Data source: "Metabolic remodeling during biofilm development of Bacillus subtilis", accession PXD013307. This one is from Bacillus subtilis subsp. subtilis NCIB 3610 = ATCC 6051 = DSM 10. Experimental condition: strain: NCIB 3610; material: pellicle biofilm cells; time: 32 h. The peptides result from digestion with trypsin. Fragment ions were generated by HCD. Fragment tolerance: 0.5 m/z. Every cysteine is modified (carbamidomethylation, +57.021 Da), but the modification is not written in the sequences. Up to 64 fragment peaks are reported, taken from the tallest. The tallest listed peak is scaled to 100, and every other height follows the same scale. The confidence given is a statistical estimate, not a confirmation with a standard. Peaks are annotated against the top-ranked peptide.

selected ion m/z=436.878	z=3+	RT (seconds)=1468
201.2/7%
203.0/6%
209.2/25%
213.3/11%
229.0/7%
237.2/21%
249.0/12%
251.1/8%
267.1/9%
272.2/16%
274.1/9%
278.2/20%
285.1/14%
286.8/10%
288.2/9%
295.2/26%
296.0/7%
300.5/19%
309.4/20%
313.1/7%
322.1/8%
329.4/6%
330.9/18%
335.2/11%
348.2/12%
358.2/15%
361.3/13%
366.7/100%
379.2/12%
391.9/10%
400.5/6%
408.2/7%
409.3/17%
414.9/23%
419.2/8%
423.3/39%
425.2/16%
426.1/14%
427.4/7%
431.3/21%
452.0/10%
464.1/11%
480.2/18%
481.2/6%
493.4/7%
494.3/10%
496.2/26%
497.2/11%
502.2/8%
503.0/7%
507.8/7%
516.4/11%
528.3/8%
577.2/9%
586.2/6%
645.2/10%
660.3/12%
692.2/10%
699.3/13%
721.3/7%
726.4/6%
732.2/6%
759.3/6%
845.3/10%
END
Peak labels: 278.2 y(2) +MK | 464.1 y(3) +W | 577.2 y(4) +L | 692.2 y(5) +D | 586.2 y(9)^2+ | 237.2 b(2) +HV | 480.2 b(4) +EN | 732.2 b(6) +HD | 366.7 b(6)^2+ | 845.3 b(7) +L | 423.3 b(7)^2+ | 516.4 b(8)^2+ +W | 348.2 b(3)-H2O | 209.2 a(2) | 481.2 b(4) isotope
First choice: HVENHDLWMK (firm)
Calculated monoisotopic mass: 1307.6081 Da
Bond coverage: 7 of 9
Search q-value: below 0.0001
Protein match: Stage II sporulation protein E (spoIIE, P37475)
Position in protein: 754-763
Measured neutral mass: 1307.612 Da